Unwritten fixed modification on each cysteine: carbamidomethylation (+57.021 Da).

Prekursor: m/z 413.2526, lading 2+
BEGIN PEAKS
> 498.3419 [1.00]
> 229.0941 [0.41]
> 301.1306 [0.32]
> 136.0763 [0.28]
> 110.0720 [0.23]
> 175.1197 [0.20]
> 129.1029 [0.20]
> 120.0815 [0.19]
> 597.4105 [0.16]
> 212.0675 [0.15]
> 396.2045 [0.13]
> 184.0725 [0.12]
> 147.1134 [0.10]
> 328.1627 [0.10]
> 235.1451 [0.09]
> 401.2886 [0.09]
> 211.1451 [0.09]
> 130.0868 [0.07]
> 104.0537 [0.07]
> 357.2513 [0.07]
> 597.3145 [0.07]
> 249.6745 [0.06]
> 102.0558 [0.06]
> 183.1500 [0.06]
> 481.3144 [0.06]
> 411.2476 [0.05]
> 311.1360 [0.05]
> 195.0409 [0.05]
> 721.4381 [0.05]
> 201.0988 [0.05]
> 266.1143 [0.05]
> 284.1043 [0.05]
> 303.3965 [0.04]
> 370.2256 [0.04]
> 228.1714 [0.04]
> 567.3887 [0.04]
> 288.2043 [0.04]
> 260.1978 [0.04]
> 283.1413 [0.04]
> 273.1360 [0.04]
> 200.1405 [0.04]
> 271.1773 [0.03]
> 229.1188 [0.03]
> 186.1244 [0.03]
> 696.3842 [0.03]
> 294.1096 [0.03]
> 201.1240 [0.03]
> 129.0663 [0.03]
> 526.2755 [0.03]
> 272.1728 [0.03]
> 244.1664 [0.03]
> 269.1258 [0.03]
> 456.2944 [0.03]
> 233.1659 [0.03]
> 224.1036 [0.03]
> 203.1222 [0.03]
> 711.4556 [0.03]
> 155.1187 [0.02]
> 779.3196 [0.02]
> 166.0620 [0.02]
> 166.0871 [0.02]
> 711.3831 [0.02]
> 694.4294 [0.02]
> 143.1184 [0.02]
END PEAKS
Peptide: NNVPLIR, probability 99%
PTMs: none; Calculated monoisotopic mass: 824.4868 Da; Precursor error: +4.6 ppm; Explained intensity: 46%; Bond coverage: 6 of 6; Neutral mass: 824.491 Da
Interpreted peaks: 175.1197 -> y1; 183.1500 -> int. PL-CO; 201.0988 -> a2; 211.1451 -> int. PL; 212.0675 -> b2-NH3; 229.0941 -> b2; 249.6745 -> y4++; 271.1773 -> y2-NH3; 288.2043 -> y2; 311.1360 -> b3-NH3; 328.1627 -> b3; 401.2886 -> y3; 481.3144 -> y4-NH3; 498.3419 -> y4; 597.4105 -> y5; 694.4294 -> y6-NH3; 711.4556 -> y6

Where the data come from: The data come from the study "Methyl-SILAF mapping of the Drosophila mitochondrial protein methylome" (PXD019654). Sample: Drosophila melanogaster. Proteolytic enzyme: trypsin. Ion dissociation was performed by HCD.